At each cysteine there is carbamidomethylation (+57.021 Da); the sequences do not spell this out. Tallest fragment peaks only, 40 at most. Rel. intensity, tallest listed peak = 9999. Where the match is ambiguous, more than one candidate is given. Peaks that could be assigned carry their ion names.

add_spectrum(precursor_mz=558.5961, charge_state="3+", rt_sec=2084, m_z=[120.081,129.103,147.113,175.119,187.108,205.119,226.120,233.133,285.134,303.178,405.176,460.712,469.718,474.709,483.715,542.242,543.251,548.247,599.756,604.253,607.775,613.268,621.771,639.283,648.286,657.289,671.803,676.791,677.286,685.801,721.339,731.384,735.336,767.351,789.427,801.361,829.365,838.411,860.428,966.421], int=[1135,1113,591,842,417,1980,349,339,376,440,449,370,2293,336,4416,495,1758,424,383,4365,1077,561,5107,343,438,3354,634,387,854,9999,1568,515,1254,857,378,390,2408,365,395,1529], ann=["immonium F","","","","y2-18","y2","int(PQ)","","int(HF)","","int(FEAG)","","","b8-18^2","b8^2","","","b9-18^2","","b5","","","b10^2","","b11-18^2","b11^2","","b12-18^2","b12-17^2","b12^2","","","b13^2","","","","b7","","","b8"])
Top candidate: ATCRDPQHFEAGVVS
Certainty: confident
Next best: none
Monoisotopic mass: 1672.7628 Da; Matched intensity: 72%; Cleavages seen: 7 of 14; From protein: Transcobalamin 1 (TCN1, A0A0B4UD87); Residues: 99-113; Stretches of unproven order: A1-D5, P6-Q7, F9-E10, V14-S15

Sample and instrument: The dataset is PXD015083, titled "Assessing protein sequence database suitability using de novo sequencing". Sample conditions: organism: Leucoraja erinacea (little skate); material: ampullae of Lorenzini hydrogel; extract: tryptic digest, MCX solid phase extraction. Protease for the digest: trypsin. The method of fragmentation was HCD.